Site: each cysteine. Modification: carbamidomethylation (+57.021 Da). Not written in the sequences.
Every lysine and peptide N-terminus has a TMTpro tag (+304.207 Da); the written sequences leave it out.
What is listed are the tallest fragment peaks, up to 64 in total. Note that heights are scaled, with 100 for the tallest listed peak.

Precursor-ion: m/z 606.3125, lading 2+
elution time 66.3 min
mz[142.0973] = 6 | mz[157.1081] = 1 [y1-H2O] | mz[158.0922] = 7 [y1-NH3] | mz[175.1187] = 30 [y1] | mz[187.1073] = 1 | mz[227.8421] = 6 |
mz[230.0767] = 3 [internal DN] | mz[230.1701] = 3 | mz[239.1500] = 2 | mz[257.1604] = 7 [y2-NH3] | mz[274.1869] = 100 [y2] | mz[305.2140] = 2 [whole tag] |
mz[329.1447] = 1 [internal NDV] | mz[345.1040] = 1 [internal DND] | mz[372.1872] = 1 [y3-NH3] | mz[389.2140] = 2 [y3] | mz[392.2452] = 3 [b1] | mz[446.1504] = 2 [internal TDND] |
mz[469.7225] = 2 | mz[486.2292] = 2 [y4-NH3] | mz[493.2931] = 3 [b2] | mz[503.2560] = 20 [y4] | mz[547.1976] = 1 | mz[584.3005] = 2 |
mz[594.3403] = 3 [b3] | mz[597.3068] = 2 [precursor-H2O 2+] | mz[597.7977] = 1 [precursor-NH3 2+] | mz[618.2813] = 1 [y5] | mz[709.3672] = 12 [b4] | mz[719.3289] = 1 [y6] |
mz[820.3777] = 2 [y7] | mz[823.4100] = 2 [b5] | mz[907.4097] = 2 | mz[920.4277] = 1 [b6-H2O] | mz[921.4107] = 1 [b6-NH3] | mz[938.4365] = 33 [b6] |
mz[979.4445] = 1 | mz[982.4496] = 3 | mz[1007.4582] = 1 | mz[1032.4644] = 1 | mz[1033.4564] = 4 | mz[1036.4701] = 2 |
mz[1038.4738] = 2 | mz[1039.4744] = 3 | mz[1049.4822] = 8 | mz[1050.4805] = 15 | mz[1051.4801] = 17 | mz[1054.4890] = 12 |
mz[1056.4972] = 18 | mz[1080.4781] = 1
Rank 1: STTDNDVR
Match probability: 99%
Calculated mass: 1210.6114 Da | Precursor error: -0.8 ppm | Bond coverage: 7 of 7 | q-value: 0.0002 | Neutral mass: 1210.610 Da

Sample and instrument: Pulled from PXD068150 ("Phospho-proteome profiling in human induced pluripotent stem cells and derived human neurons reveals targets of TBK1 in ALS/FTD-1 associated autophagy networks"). The sample was taken from Homo sapiens. Digestion enzyme: trypsin. Fragmentation mode: HCD.